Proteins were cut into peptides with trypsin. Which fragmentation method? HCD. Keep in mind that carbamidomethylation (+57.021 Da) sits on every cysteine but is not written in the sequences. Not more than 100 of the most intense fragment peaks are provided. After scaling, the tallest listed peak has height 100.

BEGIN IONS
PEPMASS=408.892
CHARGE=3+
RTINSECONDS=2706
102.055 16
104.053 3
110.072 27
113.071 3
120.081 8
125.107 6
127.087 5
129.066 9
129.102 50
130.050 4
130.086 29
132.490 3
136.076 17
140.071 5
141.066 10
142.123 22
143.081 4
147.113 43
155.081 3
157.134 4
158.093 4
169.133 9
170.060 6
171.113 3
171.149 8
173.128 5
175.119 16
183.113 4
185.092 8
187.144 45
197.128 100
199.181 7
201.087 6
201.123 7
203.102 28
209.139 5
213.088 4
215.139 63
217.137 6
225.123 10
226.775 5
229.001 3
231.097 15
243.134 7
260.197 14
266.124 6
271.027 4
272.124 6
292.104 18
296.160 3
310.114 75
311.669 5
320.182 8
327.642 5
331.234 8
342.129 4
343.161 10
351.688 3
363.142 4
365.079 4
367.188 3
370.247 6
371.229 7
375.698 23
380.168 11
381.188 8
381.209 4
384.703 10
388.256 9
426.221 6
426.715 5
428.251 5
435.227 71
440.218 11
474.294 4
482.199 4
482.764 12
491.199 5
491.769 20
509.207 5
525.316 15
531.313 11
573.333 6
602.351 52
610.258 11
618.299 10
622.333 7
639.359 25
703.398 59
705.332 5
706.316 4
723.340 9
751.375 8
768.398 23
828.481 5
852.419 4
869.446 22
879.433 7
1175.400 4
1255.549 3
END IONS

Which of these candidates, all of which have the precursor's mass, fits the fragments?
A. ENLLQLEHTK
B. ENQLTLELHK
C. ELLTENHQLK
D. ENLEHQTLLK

The peptide is ELLTENHQLK (C). For the b and y ions, the match counts are 1 for A, 1 for B, 12 for C and 3 for D.

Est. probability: 99%
Peak assignments:
- 102.055: a1
- 110.072: imm H
- 129.102: y1-H2O
- 130.086: y1-NH3
- 147.113: y1
- 215.139: a2
- 225.123: b2-H2O
- 243.134: b2
- 260.197: y2
- 311.669: y5-NH3²⁺
- 320.182: y5²⁺
- 370.247: y3-H2O
- 371.229: y3-NH3
- 375.698: y6-H2O²⁺
- 380.168: NHQ internal
- 384.703: y6²⁺
- 388.256: y3
- 426.221: y7-H2O²⁺
- 426.715: y7-NH3²⁺
- 435.227: y7²⁺
- 482.199: TENH internal
- 482.764: y8-H2O²⁺
- 491.769: y8²⁺
- 509.207: ENHQ internal
- 525.316: y4
- 622.333: y5-NH3
- 639.359: y5
- 751.375: y6-NH3
- 768.398: y6
- 852.419: y7-NH3
- 869.446: y7